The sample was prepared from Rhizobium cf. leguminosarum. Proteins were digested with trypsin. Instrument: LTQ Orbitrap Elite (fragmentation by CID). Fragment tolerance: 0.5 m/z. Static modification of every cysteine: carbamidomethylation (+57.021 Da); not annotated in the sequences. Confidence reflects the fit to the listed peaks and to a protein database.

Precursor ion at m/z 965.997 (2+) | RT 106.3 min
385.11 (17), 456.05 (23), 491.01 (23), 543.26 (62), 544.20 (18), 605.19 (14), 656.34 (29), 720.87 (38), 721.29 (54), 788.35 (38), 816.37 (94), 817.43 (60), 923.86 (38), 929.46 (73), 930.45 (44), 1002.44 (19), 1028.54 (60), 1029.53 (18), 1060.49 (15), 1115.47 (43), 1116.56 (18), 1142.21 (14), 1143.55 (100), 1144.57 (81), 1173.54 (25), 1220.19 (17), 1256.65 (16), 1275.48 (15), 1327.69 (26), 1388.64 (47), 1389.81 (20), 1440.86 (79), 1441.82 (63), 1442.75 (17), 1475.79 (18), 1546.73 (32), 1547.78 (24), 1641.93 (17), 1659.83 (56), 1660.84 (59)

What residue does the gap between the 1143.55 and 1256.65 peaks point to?
Between the peaks lies a gap of 113.10, matching leucine or isoleucine (L/I), for which the residue mass is 113.08.

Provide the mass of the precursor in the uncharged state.
1929.979 Da, from (m/z − 1.00728) × 2.

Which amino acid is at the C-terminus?
R, that is, arginine.

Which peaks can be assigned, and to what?
385.11 [y3 +IPR] | 543.26 [y5 +SA] | 656.34 [y6 +I] | 816.37 [y7 +C] | 929.46 [y8 +I] | 1028.54 [y9 +V] | 1143.55 [y10 +D] | 1256.65 [y11 +I] | 1440.86 [y13 +PS] | 721.29 [y13^2+] | 491.01 [b4] | 788.35 [b7 +PSI] | 1002.44 [b9 +DV] | 1115.47 [b10 +I] | 1275.48 [b11 +C] | 1388.64 [b12 +I] | 1475.79 [b13 +S] | 1546.73 [b14 +A] | 1659.83 [b15 +I] | 456.05 [y4 or y8-H2O^2+] | 544.20 [y5 M+1] | 817.43 [y7 M+1] | 930.45 [y8 M+1] | 1029.53 [y9 M+1] | 1116.56 [b10 M+1] | 1144.57 [y10 M+1] | 1389.81 [b12 M+1] | 1441.82 [y13 M+1] | 1547.78 [b14 M+1] | 1660.84 [b15 M+1]

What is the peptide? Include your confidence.
LFDDPSIDVICISAIPR (prob. 0.99)

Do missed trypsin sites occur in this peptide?
None present.

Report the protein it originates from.
Oxidoreductase (A4A59_16370, A0A154IJY2, Rhizobium leguminosarum), residues 59 to 75; the same sequence is also encoded elsewhere (other genes: 14).

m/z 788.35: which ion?
The signal at m/z 788.35 corresponds to b7, namely the first 7 residues (LFDDPSI), charge 1+.

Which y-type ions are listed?
y3, y5, y6, y7, y8, y9, y10, y11 and y13.